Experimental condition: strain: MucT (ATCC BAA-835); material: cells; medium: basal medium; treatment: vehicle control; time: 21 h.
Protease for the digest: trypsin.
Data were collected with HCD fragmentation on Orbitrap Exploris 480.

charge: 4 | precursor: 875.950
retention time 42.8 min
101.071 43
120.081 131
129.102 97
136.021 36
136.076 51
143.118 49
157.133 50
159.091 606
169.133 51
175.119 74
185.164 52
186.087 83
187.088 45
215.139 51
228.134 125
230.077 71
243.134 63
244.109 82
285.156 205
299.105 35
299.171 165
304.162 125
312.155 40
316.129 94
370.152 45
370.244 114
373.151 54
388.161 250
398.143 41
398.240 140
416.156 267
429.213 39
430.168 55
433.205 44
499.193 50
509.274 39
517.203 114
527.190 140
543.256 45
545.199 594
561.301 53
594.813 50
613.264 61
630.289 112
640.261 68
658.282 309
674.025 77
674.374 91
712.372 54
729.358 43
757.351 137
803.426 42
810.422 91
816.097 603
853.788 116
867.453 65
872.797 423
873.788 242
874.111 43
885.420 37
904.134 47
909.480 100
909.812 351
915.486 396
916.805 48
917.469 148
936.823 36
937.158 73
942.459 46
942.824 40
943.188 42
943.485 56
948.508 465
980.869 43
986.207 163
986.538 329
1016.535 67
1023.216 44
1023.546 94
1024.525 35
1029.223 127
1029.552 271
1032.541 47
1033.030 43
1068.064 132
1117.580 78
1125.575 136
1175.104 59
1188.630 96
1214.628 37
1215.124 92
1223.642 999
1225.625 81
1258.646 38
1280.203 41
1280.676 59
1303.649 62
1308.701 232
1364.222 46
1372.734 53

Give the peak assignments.
m/z 175.119: y1 +R
m/z 304.162: y2 +E
m/z 433.205: y3 +E
m/z 561.301: y4 +K
m/z 674.374: y5 +L
m/z 803.426: y6 +E
m/z 917.469: y7 +N
m/z 1016.535: y8 +V
m/z 1117.580: y9 +T
m/z 1188.630: y10 +A
m/z 594.813: y10^2+
m/z 1303.649: y11 +D
m/z 915.486: y15^2+
m/z 1032.541: y17^2+ +FS
m/z 1068.064: y18^2+ +A
m/z 712.372: y18^3+
m/z 1125.575: y19^2+ +D
m/z 1175.104: y20^2+ +V
m/z 1223.642: y21^2+ +P
m/z 816.097: y21^3+
m/z 853.788: y22^3+ +L
m/z 1308.701: y23^2+ +G
m/z 872.797: y23^3+
m/z 1372.734: y24^2+ +Q
m/z 948.508: y25^3+ +V
m/z 986.207: y26^3+ +I
m/z 1029.223: y27^3+ +E
m/z 230.077: b3 +DGG
m/z 416.156: b4 +W
m/z 545.199: b5 +E
m/z 658.282: b6 +I
m/z 757.351: b7 +V
m/z 885.420: b8 +Q
m/z 1023.546: b28^3+
m/z 1214.628: y21-H2O^2+
m/z 1215.124: y21-NH3^2+
m/z 1364.222: y24-NH3^2+
m/z 398.143: b4-H2O
m/z 527.190: b5-H2O
m/z 640.261: b6-H2O
m/z 388.161: a4
m/z 517.203: a5
m/z 630.289: a6
m/z 729.358: a7
m/z 186.087: internal-QG
m/z 215.139: internal-EI-CO
m/z 228.134: internal-VQ
m/z 243.134: internal-EI
m/z 244.109: internal-GW
m/z 285.156: internal-VQG
m/z 299.171: internal-QGL
m/z 312.155: internal-PVD
m/z 316.129: internal-WE
m/z 373.151: internal-GWE
m/z 398.240: internal-IVQG
m/z 429.213: internal-WEI
m/z 101.071: immonium Q
m/z 120.081: immonium F
m/z 159.091: immonium W
m/z 986.538: y26^3+ 13C
m/z 1029.552: y27^3+ 13C

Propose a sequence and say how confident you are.
DGGWEIVQGLPVDAFSREKIDATVNELKEER
Estimated probability: 99%

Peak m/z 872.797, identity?
The ion observed at m/z 872.797 is y23^3+. It represents the last 23 residues (GLPVDAFSREKIDATVNELKEER), charge 3+.

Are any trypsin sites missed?
No cut occurred after R17, K19 and K28, so the count is 3.

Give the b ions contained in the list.
b3, b4, b5, b6, b7, b8 and b28.

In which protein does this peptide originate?
Malate dehydrogenase (mdh, B2UKY5), residues 290 to 320.